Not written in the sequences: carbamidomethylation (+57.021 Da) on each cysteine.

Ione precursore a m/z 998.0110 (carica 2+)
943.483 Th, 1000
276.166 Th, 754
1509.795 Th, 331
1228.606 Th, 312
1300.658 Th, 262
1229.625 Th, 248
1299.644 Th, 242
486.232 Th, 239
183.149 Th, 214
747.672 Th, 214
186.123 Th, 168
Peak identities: 276.166 [y2 +TR], 943.483 [y8], 1228.606 [y11 +GID], 1299.644 [y12 +A], 1509.795 [y14 +PL], 486.232 [b5], 186.123 [a2], 1300.658 [y12 isotope]
Possible sequences:
1. NVTGNPLAGIDPNEIVDTR: 90%
Modified residues: none
Formula: C84H139N25O31
Explained intensity: 83%
Bonds covered: 5 of 18
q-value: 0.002
Order not shown by the fragments: N1-N5, P6-L7, G9-D11, P12-D17, T18-R19

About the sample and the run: Sample details: organism: Synechococcus sp; material: cells; medium: Aquil synthetic seawater. The digestion used trypsin. Acquired on Q Exactive.